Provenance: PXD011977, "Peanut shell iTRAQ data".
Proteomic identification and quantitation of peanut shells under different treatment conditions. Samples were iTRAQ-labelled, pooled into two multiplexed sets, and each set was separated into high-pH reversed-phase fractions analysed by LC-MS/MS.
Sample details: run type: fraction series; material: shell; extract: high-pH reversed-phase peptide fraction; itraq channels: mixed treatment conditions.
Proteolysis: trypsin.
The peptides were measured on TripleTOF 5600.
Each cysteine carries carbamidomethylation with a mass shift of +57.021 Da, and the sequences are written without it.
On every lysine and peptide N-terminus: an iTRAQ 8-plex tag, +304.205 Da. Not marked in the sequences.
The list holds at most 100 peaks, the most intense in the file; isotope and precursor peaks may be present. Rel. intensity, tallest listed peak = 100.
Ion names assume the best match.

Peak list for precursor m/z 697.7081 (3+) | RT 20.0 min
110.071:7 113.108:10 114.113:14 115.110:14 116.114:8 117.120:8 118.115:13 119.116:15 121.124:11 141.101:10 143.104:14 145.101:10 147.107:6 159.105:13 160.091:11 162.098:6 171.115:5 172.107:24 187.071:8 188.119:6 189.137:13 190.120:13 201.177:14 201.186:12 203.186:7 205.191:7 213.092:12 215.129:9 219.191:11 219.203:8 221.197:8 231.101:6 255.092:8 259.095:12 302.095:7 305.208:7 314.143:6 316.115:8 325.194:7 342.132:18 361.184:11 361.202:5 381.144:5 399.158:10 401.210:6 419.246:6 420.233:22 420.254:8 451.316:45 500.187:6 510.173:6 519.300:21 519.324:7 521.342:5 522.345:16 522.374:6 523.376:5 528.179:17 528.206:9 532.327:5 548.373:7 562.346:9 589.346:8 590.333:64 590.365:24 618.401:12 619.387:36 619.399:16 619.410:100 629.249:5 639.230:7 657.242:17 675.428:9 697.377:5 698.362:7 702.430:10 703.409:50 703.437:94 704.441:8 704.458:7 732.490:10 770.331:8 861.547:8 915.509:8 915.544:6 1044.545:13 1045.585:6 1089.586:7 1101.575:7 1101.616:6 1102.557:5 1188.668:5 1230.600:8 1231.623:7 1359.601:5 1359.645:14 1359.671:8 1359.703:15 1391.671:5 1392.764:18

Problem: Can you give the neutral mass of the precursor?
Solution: With 1.00728 as the proton mass, (m/z − 1.00728) × 3 = 2090.102 Da.

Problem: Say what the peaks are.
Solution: 113.11 (reporter ion), 114.11 (reporter ion), 115.11 (reporter ion), 116.11 (reporter ion), 117.12 (reporter ion), 118.12 (reporter ion), 119.12 (reporter ion), 302.10 (int. DEG), 316.12 (int. EGE), 420.23 (b1), 451.32 (y1), 519.30 (b2), 522.35 (y2), 562.35 (a3), 590.33 (b3), 619.41 (y3), 675.43 (a4), 703.44 (b4), 704.44 (b4+i), 732.49 (y4), 861.55 (y5), 915.51 (b6), 1044.55 (b7), 1101.58 (b8), 1230.60 (b9), 1359.67 (b10)

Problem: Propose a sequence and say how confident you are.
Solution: DVALPDEGEELPAK, probability 99%

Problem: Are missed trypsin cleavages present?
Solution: There are none.

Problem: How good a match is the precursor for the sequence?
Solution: Theoretical m/z = 697.7192, thus error = -15.9 ppm.